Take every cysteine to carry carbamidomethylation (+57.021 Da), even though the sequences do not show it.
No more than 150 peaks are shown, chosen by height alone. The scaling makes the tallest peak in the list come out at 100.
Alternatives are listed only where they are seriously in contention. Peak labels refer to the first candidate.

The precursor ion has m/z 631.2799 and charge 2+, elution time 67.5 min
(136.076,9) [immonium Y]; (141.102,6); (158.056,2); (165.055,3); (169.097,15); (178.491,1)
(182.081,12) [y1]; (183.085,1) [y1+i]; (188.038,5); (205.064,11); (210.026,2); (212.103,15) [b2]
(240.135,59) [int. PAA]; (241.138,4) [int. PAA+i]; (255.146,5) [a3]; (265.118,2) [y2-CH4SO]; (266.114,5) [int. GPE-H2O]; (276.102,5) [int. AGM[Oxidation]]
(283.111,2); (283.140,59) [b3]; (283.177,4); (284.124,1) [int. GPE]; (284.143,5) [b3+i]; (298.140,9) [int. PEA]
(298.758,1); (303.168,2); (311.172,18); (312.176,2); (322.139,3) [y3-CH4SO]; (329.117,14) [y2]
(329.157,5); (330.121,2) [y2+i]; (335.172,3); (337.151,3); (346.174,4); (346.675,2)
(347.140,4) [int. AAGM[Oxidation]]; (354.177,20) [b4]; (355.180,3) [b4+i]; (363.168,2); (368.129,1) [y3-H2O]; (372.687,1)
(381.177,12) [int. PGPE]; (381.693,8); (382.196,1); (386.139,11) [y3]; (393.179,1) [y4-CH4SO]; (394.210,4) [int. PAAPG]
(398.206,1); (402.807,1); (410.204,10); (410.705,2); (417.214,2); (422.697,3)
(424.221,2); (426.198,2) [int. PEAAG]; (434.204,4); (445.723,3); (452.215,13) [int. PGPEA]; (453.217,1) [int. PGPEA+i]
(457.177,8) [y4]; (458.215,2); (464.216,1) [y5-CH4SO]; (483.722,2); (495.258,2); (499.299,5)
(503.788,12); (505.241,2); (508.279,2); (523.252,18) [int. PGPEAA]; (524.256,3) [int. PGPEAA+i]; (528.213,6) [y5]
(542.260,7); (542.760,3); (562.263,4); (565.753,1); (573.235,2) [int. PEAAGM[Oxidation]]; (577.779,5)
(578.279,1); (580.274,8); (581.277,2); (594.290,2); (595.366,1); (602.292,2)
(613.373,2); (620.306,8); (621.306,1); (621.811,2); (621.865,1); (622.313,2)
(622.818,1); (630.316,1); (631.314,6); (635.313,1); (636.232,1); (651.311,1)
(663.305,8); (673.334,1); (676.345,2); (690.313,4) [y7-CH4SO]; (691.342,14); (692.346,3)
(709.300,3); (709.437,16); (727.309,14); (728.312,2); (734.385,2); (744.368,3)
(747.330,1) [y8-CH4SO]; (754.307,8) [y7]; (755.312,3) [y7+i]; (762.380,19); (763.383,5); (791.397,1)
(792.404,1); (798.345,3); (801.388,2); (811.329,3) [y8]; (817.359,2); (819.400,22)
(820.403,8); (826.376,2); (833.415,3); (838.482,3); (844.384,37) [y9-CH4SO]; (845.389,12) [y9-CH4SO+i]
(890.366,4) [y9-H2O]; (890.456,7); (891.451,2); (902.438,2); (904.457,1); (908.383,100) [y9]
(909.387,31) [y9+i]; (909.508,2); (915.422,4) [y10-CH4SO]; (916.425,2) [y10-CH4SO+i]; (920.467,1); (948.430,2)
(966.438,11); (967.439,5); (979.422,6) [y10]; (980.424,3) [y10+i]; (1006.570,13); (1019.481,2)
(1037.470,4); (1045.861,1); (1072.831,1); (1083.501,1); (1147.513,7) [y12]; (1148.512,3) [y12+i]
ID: [Carbamyl]-APAAPGPEAAGM[Oxidation]Y
P(correct): 0.85
Modifications: carbamylation on the N-terminus and oxidation on M12
Calculated mass: 1260.5445 Da
Mass error: +0.6 ppm
Bonds covered: 11 of 12
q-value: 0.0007
Protein's organism: Dehalococcoides mccartyi
Precursor neutral mass: 1260.545 Da
Order not fixed by the main ion series: P7-E8

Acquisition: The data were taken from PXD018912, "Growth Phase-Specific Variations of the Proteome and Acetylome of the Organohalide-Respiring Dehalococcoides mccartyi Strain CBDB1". Taxon: Dehalococcoides mccartyi CBDB1. Conditions of this sample: strain: CBDB1; material: cells; medium: carbonate-buffered synthetic medium with acetate, hydrogen and 1,2,3-trichlorobenzene. The protease used was trypsin.